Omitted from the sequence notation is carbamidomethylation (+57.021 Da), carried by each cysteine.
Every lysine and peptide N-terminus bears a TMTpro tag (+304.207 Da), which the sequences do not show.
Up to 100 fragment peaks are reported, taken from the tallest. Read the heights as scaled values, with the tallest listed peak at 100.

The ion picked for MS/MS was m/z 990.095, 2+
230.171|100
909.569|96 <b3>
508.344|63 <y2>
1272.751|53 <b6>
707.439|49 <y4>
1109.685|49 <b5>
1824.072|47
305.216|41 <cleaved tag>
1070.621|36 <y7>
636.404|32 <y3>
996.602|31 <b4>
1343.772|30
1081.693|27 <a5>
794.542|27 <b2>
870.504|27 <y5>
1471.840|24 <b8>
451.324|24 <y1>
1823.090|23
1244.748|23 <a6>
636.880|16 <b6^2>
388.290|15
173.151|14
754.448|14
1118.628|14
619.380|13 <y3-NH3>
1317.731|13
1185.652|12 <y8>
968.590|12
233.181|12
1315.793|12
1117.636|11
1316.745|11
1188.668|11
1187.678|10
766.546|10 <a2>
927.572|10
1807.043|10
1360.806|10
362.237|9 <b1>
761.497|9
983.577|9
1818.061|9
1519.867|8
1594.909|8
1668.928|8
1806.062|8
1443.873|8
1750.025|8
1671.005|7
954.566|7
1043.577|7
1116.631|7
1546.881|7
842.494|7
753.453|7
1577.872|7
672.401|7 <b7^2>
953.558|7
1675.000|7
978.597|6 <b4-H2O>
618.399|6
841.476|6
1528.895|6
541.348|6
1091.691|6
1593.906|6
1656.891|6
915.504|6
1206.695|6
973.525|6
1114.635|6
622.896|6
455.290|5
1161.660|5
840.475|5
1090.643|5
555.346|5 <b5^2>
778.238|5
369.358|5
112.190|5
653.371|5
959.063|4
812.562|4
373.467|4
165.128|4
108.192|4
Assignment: GKDSLYAQGK
Est. probability: 0.99
Mods: only the fixed ones | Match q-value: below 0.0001

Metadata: The sample analysed here came from Mus musculus. Experimental condition: material: medial prefrontal cortex. Digest: trypsin. Instrument = Orbitrap Fusion Lumos.